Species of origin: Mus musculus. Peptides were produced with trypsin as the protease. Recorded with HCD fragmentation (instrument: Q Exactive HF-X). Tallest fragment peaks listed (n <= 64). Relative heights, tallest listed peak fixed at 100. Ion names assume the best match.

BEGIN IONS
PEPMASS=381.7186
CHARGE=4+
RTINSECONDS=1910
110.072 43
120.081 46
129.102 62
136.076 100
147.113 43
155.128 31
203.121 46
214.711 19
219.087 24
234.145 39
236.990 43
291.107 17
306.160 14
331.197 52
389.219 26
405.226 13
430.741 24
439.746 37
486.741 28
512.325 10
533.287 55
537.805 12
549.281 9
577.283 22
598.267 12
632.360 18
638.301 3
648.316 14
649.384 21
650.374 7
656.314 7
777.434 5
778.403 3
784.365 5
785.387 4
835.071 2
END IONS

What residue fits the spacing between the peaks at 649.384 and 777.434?
The distance between the peaks is 128.050, which fits the residue mass of glutamine (Q), 128.059.

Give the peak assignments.
147.113 = y1 | 234.145 = y2 | 331.197 = y3 | 533.287 = y5 | 512.325 = b4 | 649.384 = b5 | 777.434 = b6 | 389.219 = b6++ | 439.746 = b7++ | 129.102 = y1-H2O | 632.360 = b5-NH3 | 430.741 = b7-H2O++ | 537.805 = b9-H2O++ | 110.072 = H immonium

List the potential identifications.
LRIEHQTITTPSK - 99%

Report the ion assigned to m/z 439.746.
m/z 439.746 = b7++; the first 7 residues (LRIEHQT), charge 2+.

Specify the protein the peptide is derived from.
Replication factor C subunit 3 (Rfc3, Q8R323), residues 67 to 79.

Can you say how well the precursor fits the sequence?
m/z calculated: 381.7190. Resulting error: -0.9 ppm.